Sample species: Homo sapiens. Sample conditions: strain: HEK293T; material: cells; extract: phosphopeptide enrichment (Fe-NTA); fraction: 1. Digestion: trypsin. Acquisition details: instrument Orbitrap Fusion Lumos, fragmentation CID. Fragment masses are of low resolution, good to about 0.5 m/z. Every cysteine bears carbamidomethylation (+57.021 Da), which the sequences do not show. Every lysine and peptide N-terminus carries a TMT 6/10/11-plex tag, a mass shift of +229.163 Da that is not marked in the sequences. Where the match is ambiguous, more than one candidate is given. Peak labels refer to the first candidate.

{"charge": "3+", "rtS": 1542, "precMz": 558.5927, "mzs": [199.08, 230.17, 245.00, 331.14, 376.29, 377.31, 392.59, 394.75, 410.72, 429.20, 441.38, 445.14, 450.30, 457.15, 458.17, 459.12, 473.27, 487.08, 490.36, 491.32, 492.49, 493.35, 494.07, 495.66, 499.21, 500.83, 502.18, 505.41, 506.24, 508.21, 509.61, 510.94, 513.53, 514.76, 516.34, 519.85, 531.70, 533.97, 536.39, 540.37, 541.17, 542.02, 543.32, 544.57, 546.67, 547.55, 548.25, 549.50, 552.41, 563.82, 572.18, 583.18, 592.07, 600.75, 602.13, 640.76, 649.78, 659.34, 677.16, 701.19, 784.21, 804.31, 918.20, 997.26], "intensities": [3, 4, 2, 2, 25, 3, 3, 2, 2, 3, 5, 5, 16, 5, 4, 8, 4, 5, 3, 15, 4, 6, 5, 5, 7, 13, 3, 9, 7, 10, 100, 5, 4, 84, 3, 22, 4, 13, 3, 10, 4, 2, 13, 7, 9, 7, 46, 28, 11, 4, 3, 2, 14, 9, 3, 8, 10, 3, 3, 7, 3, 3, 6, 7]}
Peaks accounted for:
b(7)-H3PO4++: 514.76
y(3): 548.25
y(1): 376.29
b(6)-H3PO4++: 450.30
y(2): 491.32
b(8)++: 592.07
b(8)-H3PO4++ or y(7)-NH3++: 543.32
b(9)++: 649.78
b(9)-H3PO4++: 600.75
b(9)-H2O++: 640.76
b(6)++: 499.21
b(6): 997.26
b(7)++: 563.82
y(2) iso1: 492.49
y(2)-H2O: 473.27
y(1) iso1: 377.31
y(4)-H2O: 659.34
b(3): 572.18
Top hit: VENET[Phospho]DEGDK (99%)
PTMs: phosphorylation on T5; Explained intensity: 42%; Backbone bonds with an ion: 5 of 9; Organism: Homo sapiens; Order taken from the database: V1-N3, E4-D6